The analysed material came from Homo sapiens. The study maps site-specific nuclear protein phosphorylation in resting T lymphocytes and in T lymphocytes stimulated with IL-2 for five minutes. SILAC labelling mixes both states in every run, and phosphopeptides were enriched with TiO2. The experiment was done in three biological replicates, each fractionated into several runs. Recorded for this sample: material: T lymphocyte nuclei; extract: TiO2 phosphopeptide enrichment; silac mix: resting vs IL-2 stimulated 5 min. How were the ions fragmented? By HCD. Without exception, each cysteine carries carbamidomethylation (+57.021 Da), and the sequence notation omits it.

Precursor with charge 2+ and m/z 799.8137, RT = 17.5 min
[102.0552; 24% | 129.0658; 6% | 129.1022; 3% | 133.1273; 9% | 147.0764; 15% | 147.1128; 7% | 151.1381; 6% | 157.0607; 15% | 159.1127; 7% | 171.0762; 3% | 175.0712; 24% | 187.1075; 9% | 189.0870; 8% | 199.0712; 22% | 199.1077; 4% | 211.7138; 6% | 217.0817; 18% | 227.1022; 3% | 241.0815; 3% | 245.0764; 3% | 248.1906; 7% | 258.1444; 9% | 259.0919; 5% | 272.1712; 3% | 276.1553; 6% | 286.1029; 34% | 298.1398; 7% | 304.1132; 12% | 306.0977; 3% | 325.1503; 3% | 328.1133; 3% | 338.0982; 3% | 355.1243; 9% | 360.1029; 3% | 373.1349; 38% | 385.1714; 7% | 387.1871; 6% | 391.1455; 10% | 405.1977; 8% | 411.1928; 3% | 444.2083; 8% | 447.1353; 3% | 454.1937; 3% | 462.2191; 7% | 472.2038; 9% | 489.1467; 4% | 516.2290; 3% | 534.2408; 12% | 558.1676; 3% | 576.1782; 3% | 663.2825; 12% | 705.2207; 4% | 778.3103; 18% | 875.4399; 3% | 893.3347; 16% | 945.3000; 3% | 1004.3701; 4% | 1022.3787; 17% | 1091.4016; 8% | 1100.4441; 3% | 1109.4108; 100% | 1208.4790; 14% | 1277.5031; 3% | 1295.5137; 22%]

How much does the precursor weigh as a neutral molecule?
Mass (neutral) 1597.613 Da, computed as (m/z − 1.00728) × 2.

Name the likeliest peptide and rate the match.
SSESVSEDDEEEEK, very high

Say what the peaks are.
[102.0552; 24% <E immonium> | 129.0658; 6% <unassigned> | 129.1022; 3% <y1-H2O> | 133.1273; 9% <unassigned> | 147.0764; 15% <a2> | 147.1128; 7% <y1> | 151.1381; 6% <unassigned> | 157.0607; 15% <b2-H2O> | 159.1127; 7% <internal SV-CO> | 171.0762; 3% <unassigned> | 175.0712; 24% <b2> | 187.1075; 9% <internal SV> | 189.0870; 8% <internal SE-CO> | 199.0712; 22% <internal SE-H2O> | 199.1077; 4% <unassigned> | 211.7138; 6% <unassigned> | 217.0817; 18% <internal SE> | 227.1022; 3% <unassigned> | 241.0815; 3% <internal EE-H2O> | 245.0764; 3% <internal ED> | 248.1906; 7% <unassigned> | 258.1444; 9% <y2-H2O> | 259.0919; 5% <internal EE> | 272.1712; 3% <unassigned> | 276.1553; 6% <y2> | 286.1029; 34% <b3-H2O> | 298.1398; 7% <unassigned> | 304.1132; 12% <b3> | 306.0977; 3% <unassigned> | 325.1503; 3% <unassigned> | 328.1133; 3% <unassigned> | 338.0982; 3% <unassigned> | 355.1243; 9% <unassigned> | 360.1029; 3% <internal EDD> | 373.1349; 38% <b4-H2O> | 385.1714; 7% <unassigned> | 387.1871; 6% <y3-H2O> | 391.1455; 10% <b4> | 405.1977; 8% <y3> | 411.1928; 3% <unassigned> | 444.2083; 8% <unassigned> | 447.1353; 3% <internal SEDD> | 454.1937; 3% <unassigned> | 462.2191; 7% <unassigned> | 472.2038; 9% <b5-H2O> | 489.1467; 4% <internal EDDE> | 516.2290; 3% <y4-H2O> | 534.2408; 12% <y4> | 558.1676; 3% <unassigned> | 576.1782; 3% <unassigned> | 663.2825; 12% <y5> | 705.2207; 4% <unassigned> | 778.3103; 18% <y6> | 875.4399; 3% <unassigned> | 893.3347; 16% <y7> | 945.3000; 3% <unassigned> | 1004.3701; 4% <y8-H2O> | 1022.3787; 17% <y8> | 1091.4016; 8% <y9-H2O> | 1100.4441; 3% <unassigned> | 1109.4108; 100% <y9> | 1208.4790; 14% <y10> | 1277.5031; 3% <y11-H2O> | 1295.5137; 22% <y11>]